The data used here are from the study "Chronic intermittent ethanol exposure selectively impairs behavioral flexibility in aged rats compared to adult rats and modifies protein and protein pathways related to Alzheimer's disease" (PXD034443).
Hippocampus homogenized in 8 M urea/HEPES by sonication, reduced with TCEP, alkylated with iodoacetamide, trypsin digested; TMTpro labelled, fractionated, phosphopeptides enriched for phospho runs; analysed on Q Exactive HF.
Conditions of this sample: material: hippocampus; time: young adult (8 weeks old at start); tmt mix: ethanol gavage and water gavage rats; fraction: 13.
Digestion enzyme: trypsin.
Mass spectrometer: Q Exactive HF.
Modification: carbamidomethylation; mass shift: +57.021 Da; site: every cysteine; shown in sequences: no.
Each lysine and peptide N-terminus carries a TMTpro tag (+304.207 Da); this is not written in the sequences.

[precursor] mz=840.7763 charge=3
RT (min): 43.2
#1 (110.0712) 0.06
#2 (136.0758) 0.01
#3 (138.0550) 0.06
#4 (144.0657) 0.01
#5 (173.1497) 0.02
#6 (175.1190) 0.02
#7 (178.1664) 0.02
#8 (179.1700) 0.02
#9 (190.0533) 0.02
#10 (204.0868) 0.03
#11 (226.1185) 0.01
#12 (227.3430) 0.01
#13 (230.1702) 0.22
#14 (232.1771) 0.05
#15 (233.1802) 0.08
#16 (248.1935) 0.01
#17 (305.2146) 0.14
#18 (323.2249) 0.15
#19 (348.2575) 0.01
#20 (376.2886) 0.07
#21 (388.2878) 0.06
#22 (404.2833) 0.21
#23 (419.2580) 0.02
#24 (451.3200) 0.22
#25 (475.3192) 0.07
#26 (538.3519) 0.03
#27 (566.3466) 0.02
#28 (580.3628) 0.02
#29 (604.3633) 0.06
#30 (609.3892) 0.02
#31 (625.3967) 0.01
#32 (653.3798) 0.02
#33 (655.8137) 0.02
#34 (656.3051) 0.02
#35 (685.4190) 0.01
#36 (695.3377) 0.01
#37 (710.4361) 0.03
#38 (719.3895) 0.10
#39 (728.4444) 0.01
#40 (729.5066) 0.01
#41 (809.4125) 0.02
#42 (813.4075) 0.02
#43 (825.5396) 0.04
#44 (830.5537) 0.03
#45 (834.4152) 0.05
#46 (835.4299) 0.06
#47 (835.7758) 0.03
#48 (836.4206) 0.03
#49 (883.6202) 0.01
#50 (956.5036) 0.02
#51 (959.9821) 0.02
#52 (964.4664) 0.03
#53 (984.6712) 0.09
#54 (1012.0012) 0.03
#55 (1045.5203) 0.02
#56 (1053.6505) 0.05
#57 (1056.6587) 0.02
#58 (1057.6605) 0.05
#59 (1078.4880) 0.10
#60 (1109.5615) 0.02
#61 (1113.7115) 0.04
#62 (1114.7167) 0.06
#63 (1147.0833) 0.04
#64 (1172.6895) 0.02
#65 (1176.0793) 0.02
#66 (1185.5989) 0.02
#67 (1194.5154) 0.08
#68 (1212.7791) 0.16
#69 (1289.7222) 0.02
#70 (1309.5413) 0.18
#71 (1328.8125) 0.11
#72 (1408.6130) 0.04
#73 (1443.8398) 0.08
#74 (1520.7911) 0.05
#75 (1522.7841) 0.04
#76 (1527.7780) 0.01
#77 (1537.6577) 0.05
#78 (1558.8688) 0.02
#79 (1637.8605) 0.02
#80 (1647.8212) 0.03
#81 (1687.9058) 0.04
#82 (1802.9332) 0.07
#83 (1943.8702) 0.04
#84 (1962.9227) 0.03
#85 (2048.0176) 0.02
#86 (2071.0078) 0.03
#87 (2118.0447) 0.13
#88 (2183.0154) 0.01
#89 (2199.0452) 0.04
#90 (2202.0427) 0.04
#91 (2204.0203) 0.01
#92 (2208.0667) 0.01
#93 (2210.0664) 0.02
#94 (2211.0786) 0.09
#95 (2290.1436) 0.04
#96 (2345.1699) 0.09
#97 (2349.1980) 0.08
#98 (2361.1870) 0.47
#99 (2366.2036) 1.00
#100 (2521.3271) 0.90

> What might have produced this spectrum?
{"VAEDDEDDDVETKK": 0.99}

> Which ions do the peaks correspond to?
451.3200  y1
883.6202  y2
984.6712  y3
1113.7115  y4
1212.7791  y5
404.2833  b1
475.3192  b2
604.3633  b3
719.3895  b4
834.4152  b5
1078.4880  b7
376.2886  a1
305.2146  cleaved tag
1114.7167  y4+i

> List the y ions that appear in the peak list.
y1, y2, y3, y4 and y5.